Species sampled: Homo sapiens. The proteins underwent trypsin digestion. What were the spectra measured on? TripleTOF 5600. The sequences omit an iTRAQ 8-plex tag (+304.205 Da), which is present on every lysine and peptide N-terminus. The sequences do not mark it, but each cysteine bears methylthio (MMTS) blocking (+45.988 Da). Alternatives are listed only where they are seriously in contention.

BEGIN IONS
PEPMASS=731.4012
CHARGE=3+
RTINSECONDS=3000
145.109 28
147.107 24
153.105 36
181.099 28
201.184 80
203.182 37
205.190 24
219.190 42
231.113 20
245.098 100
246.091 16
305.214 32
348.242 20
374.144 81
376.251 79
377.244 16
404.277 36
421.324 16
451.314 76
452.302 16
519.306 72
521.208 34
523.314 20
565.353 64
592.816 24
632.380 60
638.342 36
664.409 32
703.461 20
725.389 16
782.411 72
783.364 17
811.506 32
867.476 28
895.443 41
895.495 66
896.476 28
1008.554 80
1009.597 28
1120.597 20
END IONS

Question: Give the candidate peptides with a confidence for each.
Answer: AFDSGIIPM[Oxidation]EFVNK
Chance of being right: 99%

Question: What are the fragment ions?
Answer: {"y1": 451.314, "y2": 565.353, "y4": 811.506, "y7^2+": 592.816, "b1": 376.251, "b2": 523.314, "b3": 638.342, "b4": 725.389, "b5": 782.411, "b6": 895.495, "b7": 1008.554, "int PM[Oxidation]EF": 521.208, "intact tag": 305.214}

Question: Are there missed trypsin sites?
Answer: Zero.